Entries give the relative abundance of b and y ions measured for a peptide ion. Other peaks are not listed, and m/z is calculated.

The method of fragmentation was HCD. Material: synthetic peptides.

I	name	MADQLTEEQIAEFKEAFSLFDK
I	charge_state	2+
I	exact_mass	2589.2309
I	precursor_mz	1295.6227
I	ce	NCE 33
         m/z     Relative   Annotation
      147.11           34           y1
      262.14           48           y2
      409.21           75           y3
      522.29           28           y4
      609.32          100           y5
      756.39           62           y6
      827.43           56           y7
      956.47           53           y8
//

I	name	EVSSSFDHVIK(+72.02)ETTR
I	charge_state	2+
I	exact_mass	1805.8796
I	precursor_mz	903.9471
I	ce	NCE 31
         m/z     Relative   Annotation
      175.12           40           y1
      229.12           30           b2
      276.17           10           y2
      316.15           14           b3
      377.21           25           y3
      403.18            7           b4
      490.21            4           b5
      506.26           28           y4
      528.30           31         y8^2
      585.81            8         y9^2
      637.28            2           b6
      651.32            1        b11^2
      659.34           12        y10^2
      702.86           18        y11^2
      706.37           50           y5
      746.38           38        y12^2
      752.31            3           b7
      766.37            4        b13^2
      789.89           58        y13^2
      819.46          100           y6
      839.43           15        y14^2
      889.37           32           b8
      918.53           53           y7
      988.44           19           b9
     1055.58           45           y8
     1101.52            9          b10
     1170.61           37           y9
     1301.64            9          b11
     1317.68           21          y10
     1404.71           14          y11
     1430.68            4          b12
     1491.74            6          y12
     1531.73            1          b13
     1578.78           21          y13
//

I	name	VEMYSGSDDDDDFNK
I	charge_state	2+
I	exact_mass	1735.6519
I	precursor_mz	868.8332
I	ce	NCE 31
         m/z     Relative   Annotation
      147.11           13           y1
      229.12          100           b2
      261.16           15           y2
      360.16           31           b3
      408.22            8           y3
      523.25           13           y4
      564.21            2        y10^2
      607.73            1        y11^2
      610.25            1           b5
      638.28           21           y5
      667.28            5           b6
      689.26            6        y12^2
      753.30            2           y6
      754.31            5           b7
      983.36            5           y8
     1070.39            1           y9
     1127.41           21          y10
     1214.44           58          y11
     1377.51           10          y12
     1508.55            7          y13
//

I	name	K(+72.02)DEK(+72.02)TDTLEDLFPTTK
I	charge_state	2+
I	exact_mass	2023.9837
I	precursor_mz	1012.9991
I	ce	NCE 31
         m/z     Relative   Annotation
      147.11           10           y1
      248.16           12           y2
      316.15           34           b2
      349.21            5           y3
      445.19           30           b3
      446.26          100           y4
      538.26            5         b8^2
      593.33           33           y5
      645.31           12           b4
      706.41           12           y6
      746.36            5           b5
      821.44           15           y7
      855.43            1        y14^2
      861.38            6           b6
      889.42            1        b14^2
      912.94            3        y15^2
      950.48           14           y8
      962.43            3           b7
     1063.57            8           y9
     1075.52            4           b8
     1164.61           14          y10
     1204.56            1           b9
     1279.64           16          y11
     1319.58            7          b10
     1380.69           42          y12
     1432.67            3          b11
     1580.81            8          y13
     1709.85            4          y14
     1824.87            3          y15
//

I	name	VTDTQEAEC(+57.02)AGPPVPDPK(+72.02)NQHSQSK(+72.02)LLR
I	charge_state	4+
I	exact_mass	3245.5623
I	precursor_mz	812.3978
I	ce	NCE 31
         m/z     Relative   Annotation
      175.12           34           y1
      201.12           16           b2
      288.20           10           y2
      316.15           10           b3
      401.29            9           y3
      417.20            1           b4
      520.80            7         y8^2
      545.26           11           b5
      597.98           21        y14^3
      601.40            1           y4
      674.30           11           b6
      688.44            2           y5
      695.71          100        y17^3
      745.34            7           b7
      790.43           88        y12^2
      816.49            2           y6
      847.94           12        y13^2
      858.43           26        y22^3
      874.38            3           b8
      896.47           78        y14^2
      901.44            1        y23^3
      903.53           12           y7
      946.01            2        y15^2
      994.53           30        y16^2
     1043.06           22        y17^2
     1071.57            9        y18^2
     1162.47            2          b11
     1282.69            1          y10
     1455.64            3          b14
     1579.86            4          y12
     1694.88            1          y13
//

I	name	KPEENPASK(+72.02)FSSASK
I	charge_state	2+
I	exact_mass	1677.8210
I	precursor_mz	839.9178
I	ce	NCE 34
         m/z     Relative   Annotation
      147.11           27           y1
      226.15           39           b2
      234.14           65           y2
      305.18           31           y3
      355.20           18           b3
      392.21           28           y4
      479.25           37           y5
      484.24           15           b4
      527.26            5         b9^2
      598.28           24           b5
      600.80            5        b10^2
      626.31           34           y6
      644.31            5        b11^2
      766.37           15           b7
      766.86           10        b14^2
      775.87           34        y14^2
      826.43           18           y7
      853.41           15           b8
      913.46           26           y8
      984.50           11           y9
     1053.52           25           b9
     1081.55          100          y10
     1195.60           27          y11
     1200.59           19          b10
     1287.62            5          b11
     1324.64           19          y12
     1374.65            6          b12
     1445.69            8          b13
     1453.68           26          y13
     1532.72           11          b14
     1550.73           35          y14
//

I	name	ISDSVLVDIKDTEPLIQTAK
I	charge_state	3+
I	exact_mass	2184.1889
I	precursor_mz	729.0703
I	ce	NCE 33
         m/z     Relative   Annotation
      147.11           19           y1
      201.12           53           b2
      218.15           20           y2
      316.15           14           b3
      319.20           34           y3
      385.74           13         y7^2
      403.18           11           b4
      447.26           39           y4
      502.25           31           b5
      560.34           28           y5
      615.33            2           b6
      622.35           19        y11^2
      643.85            2        b12^2
      673.42            9           y6
      678.89           20        y12^2
      714.40            3           b7
      736.40           17        y13^2
      770.48          100           y7
      785.94           24        y14^2
      829.43            6           b8
      842.48           35        y15^2
      892.01           11        y16^2
      899.52           12           y8
      935.53           15        y17^2
      984.53            5        b18^2
      993.04           31        y18^2
     1000.57           22           y9
     1036.56           57        y19^2
     1115.59           67          y10
     1243.69           55          y11
     1356.77           21          y12
     1471.80           38          y13
     1512.78            3          b14
     1570.87           17          y14
     1625.86            5          b15
     1683.95            5          y15
//

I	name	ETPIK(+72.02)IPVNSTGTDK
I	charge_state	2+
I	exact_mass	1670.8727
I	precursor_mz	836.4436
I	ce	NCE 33
         m/z     Relative   Annotation
      147.11           15           y1
      420.21            5           y4
      521.26            3           y5
      608.29            4           y6
      721.40            9        y13^2
      722.33           12           y7
      918.45          100           y9
     1031.54           25          y10
     1231.65           13          y11
     1441.79            4          y13
//

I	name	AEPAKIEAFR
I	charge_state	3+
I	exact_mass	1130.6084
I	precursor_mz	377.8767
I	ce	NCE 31
         m/z     Relative   Annotation
      175.12            9           y1
      201.09           28           b2
      322.19            4           y2
      382.23           19         y6^2
      393.22           12           y3
      417.75           16         y7^2
      466.27          100         y8^2
      479.26            1         b9^2
      522.27           29           y4
      530.79            1         y9^2
      610.36            1           b6
      635.35           37           y5
      763.45           22           y6
      834.48           12           y7
//

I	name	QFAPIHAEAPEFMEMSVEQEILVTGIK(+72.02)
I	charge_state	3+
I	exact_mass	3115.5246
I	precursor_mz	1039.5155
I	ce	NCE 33
         m/z     Relative   Annotation
      110.07           35         y1^2
      276.13           28           b2
      347.17           25           b3
      596.29           31        b11^2
      669.83           43        b12^2
      694.37           22           b6
      965.48           57           b9
     1647.85          100          y14
//